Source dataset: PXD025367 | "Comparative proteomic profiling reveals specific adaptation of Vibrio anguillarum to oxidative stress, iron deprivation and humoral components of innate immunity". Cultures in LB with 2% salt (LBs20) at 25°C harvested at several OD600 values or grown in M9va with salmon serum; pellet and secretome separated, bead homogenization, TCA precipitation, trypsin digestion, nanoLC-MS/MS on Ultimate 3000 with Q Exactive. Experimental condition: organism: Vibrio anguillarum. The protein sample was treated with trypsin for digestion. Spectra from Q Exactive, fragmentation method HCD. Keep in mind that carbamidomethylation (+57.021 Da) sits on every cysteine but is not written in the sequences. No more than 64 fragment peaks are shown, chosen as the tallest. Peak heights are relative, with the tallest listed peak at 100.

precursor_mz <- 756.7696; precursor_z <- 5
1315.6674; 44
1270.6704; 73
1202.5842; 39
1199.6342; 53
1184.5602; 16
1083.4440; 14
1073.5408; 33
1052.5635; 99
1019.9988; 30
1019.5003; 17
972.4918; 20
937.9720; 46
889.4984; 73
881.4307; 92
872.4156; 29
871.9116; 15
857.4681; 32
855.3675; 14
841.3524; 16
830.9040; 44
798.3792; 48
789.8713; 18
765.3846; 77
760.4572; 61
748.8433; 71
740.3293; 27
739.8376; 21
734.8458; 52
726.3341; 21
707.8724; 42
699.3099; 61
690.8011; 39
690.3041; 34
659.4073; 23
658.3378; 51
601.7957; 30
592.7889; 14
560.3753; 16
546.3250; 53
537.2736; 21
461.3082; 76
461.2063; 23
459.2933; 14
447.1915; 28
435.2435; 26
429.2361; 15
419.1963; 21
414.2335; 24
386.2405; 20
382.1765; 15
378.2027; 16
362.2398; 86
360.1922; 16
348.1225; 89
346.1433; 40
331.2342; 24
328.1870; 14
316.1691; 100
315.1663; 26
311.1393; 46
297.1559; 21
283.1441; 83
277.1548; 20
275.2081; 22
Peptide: LSNVNQMEHGETGVVFYLTMDVLETDCHVVSKK
Estimated confidence: 99%
Theoretical neutral mass: 3778.8005 Da; Precursor mass error: +2.9 ppm; Explained intensity: 69%; Cleavages seen: 20 of 32; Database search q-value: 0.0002; Measured neutral mass: 3778.812 Da
Peak annotations: 275.2081 y(2), 277.1548 internal-YL, 283.1441 internal-FY-CO, 297.1559 b(3)-H2O, 311.1393 internal-FY, 315.1663 b(3), 328.1870 internal-DVL, 346.1433 internal-MDV, 348.1225 internal-TMD, 360.1922 internal-YLT-H2O, 362.2398 y(3), 378.2027 internal-YLT, 386.2405 a(4), 414.2335 b(4), 429.2361 y(7)²⁺, 447.1915 internal-TMDV, 461.2063 internal-LTMD, 461.3082 y(4), 537.2736 y(9)²⁺, 560.3753 y(5), 592.7889 y(10)-H2O²⁺, 601.7957 y(10)²⁺, 658.3378 y(11)²⁺, 690.3041 b(13)-H2O²⁺, 690.8011 b(13)-NH3²⁺, 699.3099 b(13)²⁺, 707.8724 y(12)²⁺, 739.8376 b(14)-H2O²⁺, 740.3293 b(14)-NH3²⁺, 748.8433 b(14)²⁺, 765.3846 y(13)²⁺, 789.8713 b(15)-NH3²⁺, 798.3792 b(15)²⁺, 830.9040 y(14)²⁺, 857.4681 y(7), 871.9116 b(16)²⁺, 872.4156 y(15)-H2O²⁺, 881.4307 y(15)²⁺, 937.9720 y(16)²⁺, 972.4918 y(8), 1019.5003 y(17)²⁺, 1019.9988 y(17)²⁺ 13C, 1073.5408 y(9), 1202.5842 y(10), 1315.6674 y(11)